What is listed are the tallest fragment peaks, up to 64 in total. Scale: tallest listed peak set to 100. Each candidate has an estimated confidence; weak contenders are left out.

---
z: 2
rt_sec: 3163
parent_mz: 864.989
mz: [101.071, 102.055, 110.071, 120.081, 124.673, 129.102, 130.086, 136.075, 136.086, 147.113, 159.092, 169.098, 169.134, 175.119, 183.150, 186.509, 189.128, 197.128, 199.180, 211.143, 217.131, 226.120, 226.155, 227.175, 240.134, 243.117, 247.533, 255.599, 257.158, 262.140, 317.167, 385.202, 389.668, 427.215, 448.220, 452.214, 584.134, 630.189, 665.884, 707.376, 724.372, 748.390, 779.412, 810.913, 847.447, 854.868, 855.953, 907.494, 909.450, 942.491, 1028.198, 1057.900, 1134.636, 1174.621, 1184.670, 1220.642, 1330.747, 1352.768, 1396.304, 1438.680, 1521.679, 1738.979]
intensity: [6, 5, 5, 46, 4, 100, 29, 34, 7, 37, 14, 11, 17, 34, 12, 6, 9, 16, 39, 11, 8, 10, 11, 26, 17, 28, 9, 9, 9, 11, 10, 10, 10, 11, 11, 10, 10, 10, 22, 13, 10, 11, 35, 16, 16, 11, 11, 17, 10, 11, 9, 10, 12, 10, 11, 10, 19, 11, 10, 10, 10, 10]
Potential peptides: {"LLGDPVVQKFLAWDK": "secure, 99%"}
Modified residues: none | Chemical formula: C83H129N19O21 | Monoisotopic mass: 1727.9610 Da | Share of listed intensity explained: 43% | Precursor neutral mass: 1727.963 Da | Order taken from the database: G3-D4, P5-V6, V7-Q8, F10-A12
Fragment assignments: y1 147.113, y2 262.140, y3 448.220, y6 779.412, y7 907.494, y9 1134.636, y11 1330.747, y11++ 665.884, b2 227.175, y1-H2O 129.102, y1-NH3 130.086, a2 199.180, immonium Q 101.071, immonium F 120.081, immonium W 159.092

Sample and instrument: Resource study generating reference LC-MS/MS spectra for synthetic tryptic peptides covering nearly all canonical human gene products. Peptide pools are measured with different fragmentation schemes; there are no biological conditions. The technique used to fragment the peptides was HCD. Source: synthetic peptides.